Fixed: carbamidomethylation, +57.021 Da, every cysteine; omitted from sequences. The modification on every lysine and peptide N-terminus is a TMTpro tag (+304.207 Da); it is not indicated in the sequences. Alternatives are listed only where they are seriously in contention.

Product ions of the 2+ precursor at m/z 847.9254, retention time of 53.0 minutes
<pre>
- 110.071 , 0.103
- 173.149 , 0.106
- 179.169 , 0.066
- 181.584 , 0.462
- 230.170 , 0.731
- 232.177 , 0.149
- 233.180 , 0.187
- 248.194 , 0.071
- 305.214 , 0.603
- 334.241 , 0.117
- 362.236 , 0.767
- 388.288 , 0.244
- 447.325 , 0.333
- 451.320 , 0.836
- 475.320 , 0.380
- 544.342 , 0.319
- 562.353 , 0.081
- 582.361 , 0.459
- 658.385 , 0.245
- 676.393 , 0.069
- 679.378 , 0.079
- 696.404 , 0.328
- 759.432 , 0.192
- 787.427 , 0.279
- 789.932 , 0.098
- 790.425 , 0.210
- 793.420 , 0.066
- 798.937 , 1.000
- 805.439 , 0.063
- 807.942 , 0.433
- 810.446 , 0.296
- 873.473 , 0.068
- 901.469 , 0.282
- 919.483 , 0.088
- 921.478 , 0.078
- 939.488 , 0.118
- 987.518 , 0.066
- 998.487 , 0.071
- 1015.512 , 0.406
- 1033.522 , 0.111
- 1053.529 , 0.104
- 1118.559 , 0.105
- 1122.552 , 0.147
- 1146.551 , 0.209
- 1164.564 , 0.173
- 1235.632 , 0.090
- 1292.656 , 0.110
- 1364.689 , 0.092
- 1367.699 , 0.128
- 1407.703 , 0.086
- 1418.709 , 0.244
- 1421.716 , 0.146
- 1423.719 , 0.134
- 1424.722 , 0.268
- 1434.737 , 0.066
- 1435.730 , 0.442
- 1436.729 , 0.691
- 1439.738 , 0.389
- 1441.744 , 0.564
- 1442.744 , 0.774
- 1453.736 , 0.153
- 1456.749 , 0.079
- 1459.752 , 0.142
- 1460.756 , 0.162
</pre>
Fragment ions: y1 = 451.320, y2 = 582.361, y3 = 696.404, y4 = 810.446, y5 = 939.488, y6 = 1053.529, b1 = 362.236, b2 = 475.320, y3-NH3 = 679.378, y4-NH3 = 793.420, y5-H2O = 921.478, y7-H3PO4 = 1122.552, y8-H3PO4 = 1235.632, b3-H3PO4 = 544.342, b4-H3PO4 = 658.385, b5-H3PO4 = 787.427, b6-H3PO4 = 901.469, b7-H3PO4 = 1015.512, b8-H3PO4 = 1146.551, a1 = 334.241, a2 = 447.325, prec-H3PO4++ = 798.937, tag ion = 305.214
Sequences that fit:
* GIS(ph)NENNMK (prob. 99%)
Mods: phosphorylation on S3
Error: +0.4 ppm
Share of listed intensity explained: 47%
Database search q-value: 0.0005
Source protein: PH domain-containing protein (PF3D7_1141300, Q8IHV2)
Position in protein: 342-350
Species: Plasmodium falciparum
Stretches of unproven order: none

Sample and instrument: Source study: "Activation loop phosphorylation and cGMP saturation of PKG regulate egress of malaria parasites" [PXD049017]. Taxonomy: Plasmodium falciparum 3D7. Saponin-lysed schizonts, urea extraction, LysC/trypsin digestion, TMTpro 18-plex labelling, SMOAC (TiO2 and Fe-NTA) phosphopeptide enrichment, high-pH reversed-phase fractionation; nanoLC on 50 cm EASY-Spray column, Orbitrap DDA with HCD MS2 and SPS MS3. Conditions of this sample: strain: 3D7; material: schizonts; treatment: compound 2 for 2 h then washout for 15 min; extract: phosphopeptides (SMOAC TiO2 and Fe-NTA), high pH reversed-phase fraction; tmt mix: PKG-GFP control, pkg T695A and pkg T695E lines (rapamycin treated), 3 biological x 2 technical replicates; fraction: 4. The protease here was trypsin. Mass spectrometer: Orbitrap Eclipse. Fragmentation method: HCD.